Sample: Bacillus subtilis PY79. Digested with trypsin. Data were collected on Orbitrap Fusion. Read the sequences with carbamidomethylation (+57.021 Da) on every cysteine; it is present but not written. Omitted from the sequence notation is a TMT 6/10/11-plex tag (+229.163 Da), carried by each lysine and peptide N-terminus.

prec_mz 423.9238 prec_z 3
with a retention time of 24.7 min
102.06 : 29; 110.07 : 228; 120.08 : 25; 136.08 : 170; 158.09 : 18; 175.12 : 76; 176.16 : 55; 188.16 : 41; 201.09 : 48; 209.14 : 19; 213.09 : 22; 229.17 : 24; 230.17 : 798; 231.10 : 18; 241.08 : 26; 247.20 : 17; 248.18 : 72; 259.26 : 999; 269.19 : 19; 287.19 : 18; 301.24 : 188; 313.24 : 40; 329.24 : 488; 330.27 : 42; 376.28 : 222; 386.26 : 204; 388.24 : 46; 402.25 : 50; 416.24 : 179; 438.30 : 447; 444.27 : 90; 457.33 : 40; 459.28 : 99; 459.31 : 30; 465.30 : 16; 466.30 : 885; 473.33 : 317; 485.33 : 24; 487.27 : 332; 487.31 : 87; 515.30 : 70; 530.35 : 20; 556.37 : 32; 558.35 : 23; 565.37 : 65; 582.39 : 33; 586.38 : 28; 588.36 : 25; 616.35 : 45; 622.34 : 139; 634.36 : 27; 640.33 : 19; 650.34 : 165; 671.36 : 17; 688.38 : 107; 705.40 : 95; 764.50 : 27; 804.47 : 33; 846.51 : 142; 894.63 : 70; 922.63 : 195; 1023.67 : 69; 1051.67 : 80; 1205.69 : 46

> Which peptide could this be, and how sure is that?
VHVKEEA (95%)

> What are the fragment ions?
b2 (466.30), cleaved tag (230.17), b1 (329.24), a2 (438.30), imm(H) (110.07), b4 (922.63), a1 (301.24), y4 (705.40), b5 (1051.67), a4 (894.63), a5 (1023.67), b3 (565.37), y2-H2O (201.09), KEE internal (616.35), y5 (804.47), imm(E) (102.06), VKE internal (586.38)

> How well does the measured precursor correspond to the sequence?
Calculated m/z 423.9238 implies an error of +0.1 ppm.

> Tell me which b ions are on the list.
b1, b2, b3, b4 and b5.

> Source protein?
Large ribosomal subunit protein bL9 (rplI, P37437), residues 143 to 149.